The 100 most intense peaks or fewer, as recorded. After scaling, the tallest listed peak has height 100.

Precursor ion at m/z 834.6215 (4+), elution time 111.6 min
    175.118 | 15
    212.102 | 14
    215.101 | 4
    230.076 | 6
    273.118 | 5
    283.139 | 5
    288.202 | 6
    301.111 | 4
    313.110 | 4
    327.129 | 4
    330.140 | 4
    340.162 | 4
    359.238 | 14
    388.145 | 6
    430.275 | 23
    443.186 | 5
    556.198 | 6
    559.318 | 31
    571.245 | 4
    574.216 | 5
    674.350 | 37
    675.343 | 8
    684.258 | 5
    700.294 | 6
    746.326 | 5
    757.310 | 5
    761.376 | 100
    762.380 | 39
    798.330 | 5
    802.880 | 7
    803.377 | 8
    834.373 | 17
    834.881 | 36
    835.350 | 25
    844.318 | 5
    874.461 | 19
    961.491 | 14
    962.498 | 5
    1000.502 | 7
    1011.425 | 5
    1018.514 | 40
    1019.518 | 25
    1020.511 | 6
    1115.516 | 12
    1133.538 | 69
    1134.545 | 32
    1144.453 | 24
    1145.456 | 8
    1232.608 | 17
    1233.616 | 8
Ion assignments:
175.12 y_1
212.10 int. PN
215.10 int. VD
230.08 b_3
273.12 a_4
283.14 int. PNA
288.20 y_2
301.11 b_4
327.13 int. DPN
330.14 int. GANS
340.16 int. PNAG
359.24 y_3
388.15 b_5
430.28 y_4
556.20 b_7-H2O
559.32 y_5
674.35 y_6
684.26 b_9-H2O
761.38 y_7
762.38 y_7 13C
874.46 y_8
961.49 y_9
962.50 y_9 13C
1000.50 y_10-H2O
1018.51 y_10
1019.52 y_10 13C
1133.54 y_11
1134.55 y_11 13C
1144.45 b_14
1145.46 b_14 13C
1232.61 y_12
1233.62 y_12 13C
Likeliest peptide: GGDASGEGANGGVDPNAGYGANSGAVDGSLSDEAALR (90%)
Formula: C133H207N43O58
Calculated monoisotopic mass: 3334.4570 Da
Mass error: -0.0 ppm
Cleavages seen: 16 of 36
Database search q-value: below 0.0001
Residues the ladder does not order: G1-D3, G6-D14, P15-A25

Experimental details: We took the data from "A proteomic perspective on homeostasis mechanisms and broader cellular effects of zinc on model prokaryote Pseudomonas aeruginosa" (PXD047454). Species of origin: Pseudomonas aeruginosa PAO1. Conditions of this sample: material: cells; medium: M9 minimal medium; time: 16 h (mid-log phase). Peptides were generated by digestion with trypsin. MS instrument: Q Exactive.